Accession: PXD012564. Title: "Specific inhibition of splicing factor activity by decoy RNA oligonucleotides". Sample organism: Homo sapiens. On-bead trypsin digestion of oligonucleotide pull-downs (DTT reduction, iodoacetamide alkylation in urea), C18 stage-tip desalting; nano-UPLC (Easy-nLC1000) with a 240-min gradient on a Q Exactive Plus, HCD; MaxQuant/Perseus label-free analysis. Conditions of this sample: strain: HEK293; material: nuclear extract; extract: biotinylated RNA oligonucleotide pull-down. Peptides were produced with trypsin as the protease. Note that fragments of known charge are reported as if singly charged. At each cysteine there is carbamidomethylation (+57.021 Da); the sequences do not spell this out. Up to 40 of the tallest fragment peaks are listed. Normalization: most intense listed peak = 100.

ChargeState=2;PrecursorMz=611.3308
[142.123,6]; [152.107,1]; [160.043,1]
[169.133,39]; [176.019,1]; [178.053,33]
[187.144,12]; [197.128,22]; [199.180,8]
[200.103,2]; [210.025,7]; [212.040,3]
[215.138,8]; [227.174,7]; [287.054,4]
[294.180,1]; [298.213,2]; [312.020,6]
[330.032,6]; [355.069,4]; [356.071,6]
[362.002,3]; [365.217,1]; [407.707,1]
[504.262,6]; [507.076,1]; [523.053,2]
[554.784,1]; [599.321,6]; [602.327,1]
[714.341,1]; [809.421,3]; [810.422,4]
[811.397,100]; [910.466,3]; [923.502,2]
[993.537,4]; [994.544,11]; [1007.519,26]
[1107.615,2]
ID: LTPVPDSFFAK, 99%
Bond coverage: 7 of 10 | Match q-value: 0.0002 | Protein: Pre-mRNA-processing factor 6 (PRPF6, O94906) | Residues: 179-189 | Organism: Homo sapiens | Residues the ladder does not order: S7-F8, F9-K11
Fragment annotation:
187.144	a2
197.128	b2-H2O
215.138	b2
294.180	b3-H2O
365.217	y3
504.262	y9(2+)
554.784	y10(2+)
599.321	y5
602.327	prec-H2O(2+)
714.341	y6
811.397	y7
910.466	y8
1007.519	y9